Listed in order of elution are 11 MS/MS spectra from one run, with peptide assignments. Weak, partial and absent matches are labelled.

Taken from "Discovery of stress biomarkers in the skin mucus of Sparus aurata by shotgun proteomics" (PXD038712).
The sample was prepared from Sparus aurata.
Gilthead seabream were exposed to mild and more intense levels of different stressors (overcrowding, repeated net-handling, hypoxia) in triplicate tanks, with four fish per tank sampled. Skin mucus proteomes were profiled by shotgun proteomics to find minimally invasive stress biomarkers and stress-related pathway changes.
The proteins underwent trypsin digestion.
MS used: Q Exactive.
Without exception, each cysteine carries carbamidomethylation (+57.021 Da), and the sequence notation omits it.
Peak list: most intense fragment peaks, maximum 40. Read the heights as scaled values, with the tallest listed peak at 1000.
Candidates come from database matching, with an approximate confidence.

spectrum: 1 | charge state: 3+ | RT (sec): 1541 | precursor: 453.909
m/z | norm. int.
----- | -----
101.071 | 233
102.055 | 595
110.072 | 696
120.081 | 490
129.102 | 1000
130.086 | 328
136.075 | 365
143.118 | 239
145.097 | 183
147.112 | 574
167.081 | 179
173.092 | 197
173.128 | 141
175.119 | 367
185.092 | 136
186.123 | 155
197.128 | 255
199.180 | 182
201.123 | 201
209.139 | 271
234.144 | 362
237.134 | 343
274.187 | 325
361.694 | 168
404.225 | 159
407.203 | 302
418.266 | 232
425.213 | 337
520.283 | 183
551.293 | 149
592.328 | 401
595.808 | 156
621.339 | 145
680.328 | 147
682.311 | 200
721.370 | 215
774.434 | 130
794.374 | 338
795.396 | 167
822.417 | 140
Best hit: HVSTLTESSALSK (confidence 99%)
Matched intensity: 56%; Order not fixed by the main ion series: H1-V2, S3-T4, A10-L11
Ion assignments: 102.055 is immonium E | 110.072 is immonium H | 129.102 is y1-H2O | 130.086 is y1-NH3 | 147.112 is y1 | 201.123 is y4-NH3 2+ | 209.139 is a2 | 234.144 is y2 | 237.134 is b2 | 407.203 is b4-H2O | 418.266 is y4 | 425.213 is b4 | 520.283 is b5-H2O | 592.328 is y6 | 621.339 is b6-H2O | 721.370 is y7 | 822.417 is y8

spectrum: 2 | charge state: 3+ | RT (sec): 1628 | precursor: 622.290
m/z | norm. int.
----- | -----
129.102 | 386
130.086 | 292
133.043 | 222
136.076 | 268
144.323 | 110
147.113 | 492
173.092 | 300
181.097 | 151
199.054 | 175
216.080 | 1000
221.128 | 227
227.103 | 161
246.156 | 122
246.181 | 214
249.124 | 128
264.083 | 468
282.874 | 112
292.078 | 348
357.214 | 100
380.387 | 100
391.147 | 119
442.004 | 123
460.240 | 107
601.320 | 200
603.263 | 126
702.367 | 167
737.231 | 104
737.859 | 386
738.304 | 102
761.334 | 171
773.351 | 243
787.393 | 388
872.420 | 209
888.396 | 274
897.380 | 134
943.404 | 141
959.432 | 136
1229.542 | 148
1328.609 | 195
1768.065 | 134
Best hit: CMVSQATRNDTPEEVK (confidence 90%)
Matched intensity: 42%; Order not fixed by the main ion series: C1-M2, S4-D10, P12-E14
Ion assignments: 129.102 is y1-H2O | 130.086 is y1-NH3 | 133.043 is a1 | 147.113 is y1 | 246.181 is y2 | 264.083 is a2 | 292.078 is b2 | 357.214 is y3-H2O | 391.147 is b3 | 601.320 is y5 | 702.367 is y6 | 737.859 is y13 2+ | 787.393 is y14 2+

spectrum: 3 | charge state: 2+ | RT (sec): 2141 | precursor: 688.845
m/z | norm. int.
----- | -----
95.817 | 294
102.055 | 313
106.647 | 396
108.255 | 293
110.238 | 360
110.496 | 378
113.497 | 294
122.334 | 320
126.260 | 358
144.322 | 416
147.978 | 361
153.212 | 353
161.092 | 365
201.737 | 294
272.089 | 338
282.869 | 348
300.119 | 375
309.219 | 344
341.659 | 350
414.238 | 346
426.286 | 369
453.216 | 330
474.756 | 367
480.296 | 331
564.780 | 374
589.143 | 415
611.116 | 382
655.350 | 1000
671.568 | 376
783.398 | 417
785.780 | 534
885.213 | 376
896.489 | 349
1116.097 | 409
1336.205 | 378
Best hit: TSEYLQPNPATR (confidence 90%)
Matched intensity: 21%; Order not fixed by the main ion series: T1-Y4, P7-R12
Ion assignments: 102.055 is immonium E | 161.092 is a2 | 300.119 is b3-H2O | 655.350 is y6 | 783.398 is y7 | 896.489 is y8

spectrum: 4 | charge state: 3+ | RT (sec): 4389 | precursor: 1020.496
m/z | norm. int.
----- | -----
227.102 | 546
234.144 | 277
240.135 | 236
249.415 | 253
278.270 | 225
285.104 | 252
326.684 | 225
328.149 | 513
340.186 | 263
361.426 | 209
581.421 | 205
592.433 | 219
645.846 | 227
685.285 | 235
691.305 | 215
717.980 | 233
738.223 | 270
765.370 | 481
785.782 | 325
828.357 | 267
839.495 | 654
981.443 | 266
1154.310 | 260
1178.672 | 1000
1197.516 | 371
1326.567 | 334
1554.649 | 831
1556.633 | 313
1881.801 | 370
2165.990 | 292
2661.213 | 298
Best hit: VLQQKLEPLEPETPMETDSESGAASASSK (confidence 90%)
Matched intensity: 60%; Order not fixed by the main ion series: V1-E7, P8-E10, P11-E12, P14-M15, T17-D18, S19-E20, S21-S27, S28-K29
Ion assignments: 227.102 is internal EP | 234.144 is y2 | 328.149 is internal PET | 340.186 is internal LEP | 685.285 is internal PETPME | 765.370 is y9 | 828.357 is y17 2+ | 839.495 is b7 | 981.443 is y11 | 1178.672 is b10 | 1197.516 is y13 | 1326.567 is y14 | 1554.649 is y16 | 1881.801 is y19

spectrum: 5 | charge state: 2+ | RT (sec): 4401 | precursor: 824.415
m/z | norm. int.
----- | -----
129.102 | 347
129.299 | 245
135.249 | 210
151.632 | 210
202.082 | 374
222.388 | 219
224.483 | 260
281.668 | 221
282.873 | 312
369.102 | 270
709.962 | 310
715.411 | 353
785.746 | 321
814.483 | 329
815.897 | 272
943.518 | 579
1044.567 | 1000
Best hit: SNDSSLTEVNLNNIK (confidence 90%)
Matched intensity: 56%; Order not fixed by the main ion series: S1-N2, D3-L6, N10-K15
Ion assignments: 129.102 is y1-H2O | 202.082 is b2 | 715.411 is y6 | 814.483 is y7 | 815.897 is p-NH3 2+ | 943.518 is y8 | 1044.567 is y9

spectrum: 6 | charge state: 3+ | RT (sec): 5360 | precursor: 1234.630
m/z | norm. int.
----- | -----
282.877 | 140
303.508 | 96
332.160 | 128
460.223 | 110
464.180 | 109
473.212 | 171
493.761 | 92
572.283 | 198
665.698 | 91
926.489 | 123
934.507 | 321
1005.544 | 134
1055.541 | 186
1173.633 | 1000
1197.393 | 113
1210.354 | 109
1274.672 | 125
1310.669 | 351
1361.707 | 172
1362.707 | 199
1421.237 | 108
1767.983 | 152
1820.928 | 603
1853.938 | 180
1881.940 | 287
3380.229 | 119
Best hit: ELQQSIAREPSAPNFNVPAYQSTPAAPAAGPTPAPR (confidence 90%)
Matched intensity: 77%; Order not fixed by the main ion series: E1-R8, P10-A12, P13-V17, P18-Q21, P24-A25, P27-R36
Ion assignments: 332.160 is internal PAY | 473.212 is internal PNFN | 572.283 is internal PNFNV | 926.489 is b8 | 934.507 is y10 | 1005.544 is y11 | 1055.541 is b9 | 1173.633 is y13 | 1274.672 is y14 | 1310.669 is b12 | 1361.707 is y15 | 1362.707 is y15 isotope | 1820.928 is y19 | 1853.938 is a17 | 1881.940 is b17

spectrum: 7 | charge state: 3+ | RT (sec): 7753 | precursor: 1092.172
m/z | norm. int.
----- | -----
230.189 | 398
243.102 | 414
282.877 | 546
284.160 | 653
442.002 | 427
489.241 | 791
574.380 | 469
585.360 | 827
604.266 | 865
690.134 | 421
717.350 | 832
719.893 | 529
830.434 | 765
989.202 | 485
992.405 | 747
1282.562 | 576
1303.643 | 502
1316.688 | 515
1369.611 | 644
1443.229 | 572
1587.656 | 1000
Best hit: TTVVADKNPFQQNMLSMSECYILDNGGNK (confidence 90%)
Matched intensity: 47%; Order not fixed by the main ion series: T1-L15, S16-M17, E19-Y21, N25-K29
Ion assignments: 284.160 is b3-H2O | 489.241 is y5 | 604.266 is y6 | 717.350 is y7 | 830.434 is y8 | 1282.562 is y11 | 1369.611 is y12 | 1587.656 is y14

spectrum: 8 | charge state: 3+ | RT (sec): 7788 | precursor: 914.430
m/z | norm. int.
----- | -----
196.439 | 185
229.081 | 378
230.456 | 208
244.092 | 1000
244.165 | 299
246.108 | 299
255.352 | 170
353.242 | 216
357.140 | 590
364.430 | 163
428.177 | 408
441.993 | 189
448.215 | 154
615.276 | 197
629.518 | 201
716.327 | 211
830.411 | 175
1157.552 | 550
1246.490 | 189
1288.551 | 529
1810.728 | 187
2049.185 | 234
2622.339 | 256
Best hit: (+42.01)-ADQAPSVAMEAVLKPSCDLPEDMPK (confidence 90%)
Matched intensity: 60%; Order not fixed by the main ion series: A1-D2, P5-K14, P15-L19, P20-M23, P24-K25
Ion assignments: 229.081 is b2 | 244.092 is internal DQ | 244.165 is y2 | 357.140 is b3 | 428.177 is b4 | 615.276 is internal PSVAME | 716.327 is y6 | 1157.552 is y21 2+ | 1288.551 is y11

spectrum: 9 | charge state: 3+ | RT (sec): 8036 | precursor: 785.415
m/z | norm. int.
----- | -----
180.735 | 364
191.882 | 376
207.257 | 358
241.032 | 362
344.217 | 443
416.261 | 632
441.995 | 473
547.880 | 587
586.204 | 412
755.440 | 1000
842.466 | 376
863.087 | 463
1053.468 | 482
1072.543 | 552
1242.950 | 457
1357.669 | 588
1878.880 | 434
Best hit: SNQSLLAGLLGQTDNSPEIIQR (confidence 60%)
Ion assignments: 416.261 is y3 | 755.440 is y6 | 842.466 is y7 | 1357.669 is y12

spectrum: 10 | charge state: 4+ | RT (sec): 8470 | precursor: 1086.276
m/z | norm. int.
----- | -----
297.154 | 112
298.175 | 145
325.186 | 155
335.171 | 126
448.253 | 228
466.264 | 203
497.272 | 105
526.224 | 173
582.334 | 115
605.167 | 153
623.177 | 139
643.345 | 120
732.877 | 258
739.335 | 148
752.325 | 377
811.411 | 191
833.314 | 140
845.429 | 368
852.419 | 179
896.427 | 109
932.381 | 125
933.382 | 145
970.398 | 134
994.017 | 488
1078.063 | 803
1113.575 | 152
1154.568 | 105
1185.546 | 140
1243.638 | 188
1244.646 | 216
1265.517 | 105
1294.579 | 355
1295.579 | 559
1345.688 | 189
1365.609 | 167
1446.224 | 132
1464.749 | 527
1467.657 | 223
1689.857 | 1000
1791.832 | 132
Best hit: EMDSCPIVGEFPAQNDVNLAPAPSLPQPTLVQDMTEFKR (confidence 90%)
Matched intensity: 58%; Order not fixed by the main ion series: E1-C5, P6-I7, G9-F11, P12-L19, P21-A22, P23-L25, P26-Q27, P28-D33, M34-R39
Ion assignments: 297.154 is internal PAQ | 298.175 is internal PSL | 466.264 is internal PAPSL | 526.224 is internal PAQND | 605.167 is b5-H2O | 623.177 is b5 | 643.345 is internal PIVGEF | 732.877 is y12 2+ | 811.411 is y6 | 833.314 is b7 | 845.429 is y14 2+ | 932.381 is b8 | 933.382 is b8 isotope | 994.017 is y17 2+ | 1078.063 is y19 2+ | 1113.575 is y20 2+ | 1265.517 is b11 | 1446.224 is y26-H2O 2+ | 1464.749 is y12 | 1689.857 is y14

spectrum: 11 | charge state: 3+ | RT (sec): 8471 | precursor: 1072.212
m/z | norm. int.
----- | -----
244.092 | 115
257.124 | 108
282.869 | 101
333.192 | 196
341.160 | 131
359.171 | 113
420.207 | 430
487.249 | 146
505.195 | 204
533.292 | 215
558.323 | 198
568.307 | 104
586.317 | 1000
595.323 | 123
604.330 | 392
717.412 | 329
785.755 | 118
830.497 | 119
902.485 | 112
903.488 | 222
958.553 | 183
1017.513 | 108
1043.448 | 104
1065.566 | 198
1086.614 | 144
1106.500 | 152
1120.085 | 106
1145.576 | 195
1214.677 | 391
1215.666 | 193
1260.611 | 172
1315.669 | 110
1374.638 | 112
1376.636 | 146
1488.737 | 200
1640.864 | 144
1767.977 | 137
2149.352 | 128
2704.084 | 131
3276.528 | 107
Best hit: KSEAAVPPWVGYNEEETIQQQILALSADK (confidence 90%)
Matched intensity: 53%; Order not fixed by the main ion series: K1-A5, P7-V10, G11-I18, S26-K29
Ion assignments: 244.092 is internal NE | 257.124 is internal QQ | 420.207 is y4 | 487.249 is b5 | 533.292 is y5 | 558.323 is a6 | 568.307 is b6-H2O | 586.317 is b6 | 604.330 is y6 | 717.412 is y7 | 830.497 is y8 | 958.553 is y9 | 1065.566 is b10 | 1086.614 is y10 | 1214.677 is y11